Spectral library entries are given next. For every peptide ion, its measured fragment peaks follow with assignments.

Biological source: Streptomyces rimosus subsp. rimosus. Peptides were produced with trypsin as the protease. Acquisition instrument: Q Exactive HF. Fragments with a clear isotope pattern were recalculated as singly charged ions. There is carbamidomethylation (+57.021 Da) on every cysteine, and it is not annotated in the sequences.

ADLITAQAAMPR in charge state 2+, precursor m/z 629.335
101.0717/3% (immonium Q)
102.0556/2%
110.0719/8%
112.0875/3% (immonium R-NH3)
115.0874/2%
120.0814/13%
129.1028/9%
130.0868/5%
136.0761/6%
143.1182/2%
147.1132/9%
157.1339/3%
158.0928/2% (y1-NH3)
159.0911/4%
171.1132/2%
173.0926/2%
173.1291/5%
175.1195/24% (y1)
185.1289/3%
185.1652/4%
187.0719/3% (b2)
191.1184/7%
197.1287/2%
199.1808/3%
201.1242/4%
213.1601/3%
215.1395/3%
219.1135/3%
249.1241/4%
255.1480/4% (y2-NH3)
259.1084/2%
260.1975/6%
272.1743/10% (y2)
300.1556/19% (b3)
334.1403/2%
343.2361/2%
344.1482/2%
371.1925/3%
400.2321/8%
403.2131/4% (y3)
438.1736/2%
474.2515/3% (y4)
527.2969/2% (y10-H2O(2+))
545.2870/6% (y5)
551.2607/2%
603.2881/2%
637.3108/2%
644.3012/6%
673.3462/8% (y6)
697.3597/4%
744.3844/12% (y7)
760.3607/2%
777.4018/13%
842.4500/2%
845.4310/38% (y8)
875.4005/4%
901.4836/2%
958.5161/8% (y9)
979.4609/2%
1022.4688/3%
1083.4905/9%
1101.5078/3%
1240.5890/8%
1257.6010/100%
Assignment confidence: 0.99

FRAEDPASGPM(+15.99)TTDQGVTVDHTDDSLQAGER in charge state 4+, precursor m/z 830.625
245.0963/9% (PM(+15.99) internal)
361.1851/6% (y3)
432.2222/7% (y4)
504.2616/6% (b4)
560.2820/8% (y5)
562.2244/4%
601.2742/8% (b5-H2O)
619.2854/100% (b5)
652.2688/8%
716.3375/7% (b6)
759.3800/12% (a7)
760.3944/24% (y7)
787.3747/46% (b7)
813.4296/4%
821.8760/7%
846.4115/8% (a8)
856.3984/18% (b8-H2O)
874.4108/53% (b8)
877.4132/7%
903.4316/12% (a9)
905.4312/4% (y17-H2O(2+))
913.4180/21% (b9-H2O)
931.4300/82% (b9)
990.4520/21% (y9)
1028.4843/7% (b10)
1091.4987/33% (y10)
1093.4915/5%
1129.5200/5%
1157.5061/5% (b11-H2O)
1175.5302/5% (b11)
1195.0479/5% (y22(2+))
1210.5526/5% (y11-H2O)
1228.5577/37% (y11)
1343.5872/37% (y12)
1431.6655/18%
1442.6581/17% (y13)
1526.7133/4%
1543.7040/46% (y14)
1659.9291/98%
1681.7665/6% (y16-H2O)
1699.7924/49% (y16)
1792.8324/5%
1810.8263/35% (y17-NH3)
1827.8474/24% (y17)
1924.8658/8% (y18-H2O)
1942.8774/47% (y18)
2025.9146/11% (y19-H2O)
2043.9247/46% (y19)
2108.9441/7%
2126.9604/19% (y20-H2O)
2144.9729/64% (y20)
2228.0107/8% (y21-CH4SO)
2274.0166/9% (y21-H2O)
2292.0129/12% (y21)
2307.0476/7%
2325.0601/17% (y22-CH4SO)
2325.0820/9%
2353.0520/9%
2371.0510/32% (y22-H2O)
2389.0591/52% (y22)
2428.0803/5%
2446.0759/7% (y23)
2446.1016/5%
2854.5361/7%
Assignment confidence: 0.99